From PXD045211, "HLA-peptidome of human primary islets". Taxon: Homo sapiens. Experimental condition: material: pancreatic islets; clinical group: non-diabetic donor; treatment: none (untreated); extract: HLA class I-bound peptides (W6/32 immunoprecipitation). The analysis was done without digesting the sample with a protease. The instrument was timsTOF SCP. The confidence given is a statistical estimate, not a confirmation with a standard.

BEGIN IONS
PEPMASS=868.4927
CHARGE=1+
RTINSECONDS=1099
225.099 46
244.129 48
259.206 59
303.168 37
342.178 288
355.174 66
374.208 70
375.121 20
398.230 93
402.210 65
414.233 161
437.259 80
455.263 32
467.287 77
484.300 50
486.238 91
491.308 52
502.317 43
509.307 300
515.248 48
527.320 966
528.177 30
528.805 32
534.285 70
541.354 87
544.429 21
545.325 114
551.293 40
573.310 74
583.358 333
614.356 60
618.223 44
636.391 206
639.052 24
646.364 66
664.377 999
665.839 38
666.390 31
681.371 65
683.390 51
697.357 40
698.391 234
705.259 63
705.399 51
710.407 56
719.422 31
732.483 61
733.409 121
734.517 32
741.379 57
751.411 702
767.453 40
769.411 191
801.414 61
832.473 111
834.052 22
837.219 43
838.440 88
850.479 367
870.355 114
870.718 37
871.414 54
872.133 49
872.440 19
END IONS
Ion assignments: 342.178 [y3], 455.263 [y4], 583.358 [y5], 698.391 [y6], 414.233 [b4], 527.320 [b5], 664.377 [b6], 751.411 [b7], 509.307 [b5-H2O], 646.364 [b6-H2O], 636.391 [a6], 850.479 [p-H2O], 225.099 [int. HS], 244.129 [int. DK]
Best hit: VADKIHSV (confidence 99%)
Mods: none
Molecular formula: C38H65N11O12
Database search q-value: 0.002
Protein: Dual specificity protein phosphatase 14 (DUSP14, O95147)
Location: 93-100
Neutral mass: 867.485 Da
Order not shown by the fragments: V1-A2